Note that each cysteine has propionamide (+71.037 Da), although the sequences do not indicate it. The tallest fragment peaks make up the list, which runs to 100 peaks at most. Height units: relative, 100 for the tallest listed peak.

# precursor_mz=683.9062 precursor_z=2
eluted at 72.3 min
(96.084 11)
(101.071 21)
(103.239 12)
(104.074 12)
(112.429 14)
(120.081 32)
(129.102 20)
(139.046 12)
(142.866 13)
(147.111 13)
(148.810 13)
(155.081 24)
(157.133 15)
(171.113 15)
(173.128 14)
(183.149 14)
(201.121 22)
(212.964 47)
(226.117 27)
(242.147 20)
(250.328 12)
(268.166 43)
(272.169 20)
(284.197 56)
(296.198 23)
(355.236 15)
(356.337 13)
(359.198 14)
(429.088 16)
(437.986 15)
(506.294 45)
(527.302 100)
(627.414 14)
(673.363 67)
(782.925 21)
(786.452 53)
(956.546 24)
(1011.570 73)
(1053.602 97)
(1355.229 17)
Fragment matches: imm. Q (101.071) | a2 (173.128) | b2 (201.121) | int LPG (268.166) | y2 (272.169) | int GLL (284.197) | b3-18 (296.198) | y3 (359.198) | y10(2+) (527.302) | y6 (673.363) | y7 (786.452) | y9 (956.546) | y10 (1053.602)
Hits:
1. LSLPGLLSQVSPR 99%
Mods: none | Elemental formula: C61H107N17O18 | Calculated mass: 1365.7980 Da | Precursor mass error: -0.1 ppm | Share of listed intensity explained: 50% | Bond coverage: 7 of 12 | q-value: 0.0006 | Organism: Bos taurus | Residues whose order the peaks leave open: L1-S2, G5-L6, S8-V10, P12-R13

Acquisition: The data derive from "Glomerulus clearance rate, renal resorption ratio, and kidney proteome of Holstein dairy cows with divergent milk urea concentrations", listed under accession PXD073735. organism=Bos taurus. Recorded for this sample: strain: German Holstein; material: kidney cortex and medulla; medium: total mixed ration, 15% crude protein. The digesting enzyme was trypsin. Instrument = Q Exactive HF.